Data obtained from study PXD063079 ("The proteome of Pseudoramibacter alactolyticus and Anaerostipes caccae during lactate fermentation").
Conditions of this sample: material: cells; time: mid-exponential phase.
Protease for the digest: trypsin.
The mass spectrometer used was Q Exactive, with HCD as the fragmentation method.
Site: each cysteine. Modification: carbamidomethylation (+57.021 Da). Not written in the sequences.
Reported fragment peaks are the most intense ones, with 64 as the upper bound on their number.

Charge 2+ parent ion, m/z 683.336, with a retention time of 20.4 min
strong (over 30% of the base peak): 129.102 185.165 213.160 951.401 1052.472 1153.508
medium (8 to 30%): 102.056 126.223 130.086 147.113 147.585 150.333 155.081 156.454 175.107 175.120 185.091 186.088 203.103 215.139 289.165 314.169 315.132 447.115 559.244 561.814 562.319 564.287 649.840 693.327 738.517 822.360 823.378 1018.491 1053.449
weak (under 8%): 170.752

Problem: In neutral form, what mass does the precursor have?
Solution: Mass (neutral) 1364.657 Da, computed as (m/z − 1.00728) × 2.

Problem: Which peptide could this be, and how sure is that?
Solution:
1. VLTTEEEQFNR, probability 0.99

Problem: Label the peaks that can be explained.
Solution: imm. E = 102.056 | internal TT-CO = 175.107 | y1 = 175.120 | internal TT-H2O = 185.091 | a2 = 185.165 | internal TT = 203.103 | b2 = 213.160 | internal LT = 215.139 | y2 = 289.165 | y4 = 564.287 | y5 = 693.327 | y6 = 822.360 | y7 = 951.401 | y8 = 1052.472 | y9 = 1153.508